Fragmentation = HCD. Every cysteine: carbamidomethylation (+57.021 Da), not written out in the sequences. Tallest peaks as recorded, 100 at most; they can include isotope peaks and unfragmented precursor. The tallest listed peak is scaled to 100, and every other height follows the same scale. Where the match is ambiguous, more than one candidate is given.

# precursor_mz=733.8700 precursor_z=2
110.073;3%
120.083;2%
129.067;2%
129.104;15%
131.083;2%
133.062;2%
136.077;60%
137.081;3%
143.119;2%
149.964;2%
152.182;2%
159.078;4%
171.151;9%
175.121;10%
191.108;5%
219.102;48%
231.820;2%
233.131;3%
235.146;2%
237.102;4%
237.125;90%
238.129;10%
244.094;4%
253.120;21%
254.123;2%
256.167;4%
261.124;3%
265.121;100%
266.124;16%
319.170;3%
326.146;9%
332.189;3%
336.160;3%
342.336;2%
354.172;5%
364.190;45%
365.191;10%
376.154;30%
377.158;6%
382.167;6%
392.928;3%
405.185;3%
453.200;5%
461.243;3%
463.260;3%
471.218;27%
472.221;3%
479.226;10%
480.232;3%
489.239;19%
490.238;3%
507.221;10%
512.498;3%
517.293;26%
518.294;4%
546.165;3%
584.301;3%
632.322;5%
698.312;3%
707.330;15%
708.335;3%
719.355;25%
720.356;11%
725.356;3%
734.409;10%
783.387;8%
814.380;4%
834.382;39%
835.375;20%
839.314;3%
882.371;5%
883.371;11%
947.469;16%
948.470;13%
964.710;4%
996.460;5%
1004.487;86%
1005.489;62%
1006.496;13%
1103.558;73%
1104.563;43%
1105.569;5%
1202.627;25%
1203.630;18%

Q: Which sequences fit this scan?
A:
1) TYVVGIDSDGWVR - 90%

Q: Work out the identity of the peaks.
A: 175.12 (y1+), 517.29 (y4+), 632.32 (y5+), 719.36 (y6+), 834.38 (y7+), 947.47 (y8+), 1004.49 (y9+), 1103.56 (y10+), 1202.63 (y11+), 265.12 (b2+), 364.19 (b3+), 463.26 (b4+), 237.13 (a2+), 725.36 (precursor-NH3++), 256.17 (VVG internal), 136.08 (imm(Y)), 137.08 (imm(Y) isotope), 238.13 (a2+ isotope), 266.12 (b2+ isotope), 365.19 (b3+ isotope), 518.29 (y4+ isotope), 720.36 (y6+ isotope), 948.47 (y8+ isotope), 1005.49 (y9+ isotope), 1006.50 (y9+ 2nd isotope), 1104.56 (y10+ isotope), 1105.57 (y10+ 2nd isotope), 1203.63 (y11+ isotope)

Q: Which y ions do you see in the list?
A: y1, y4, y5, y6, y7, y8, y9, y10 and y11.

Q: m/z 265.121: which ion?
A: The peak at m/z 265.121 is b2+: the first 2 residues (TY), charge 1+.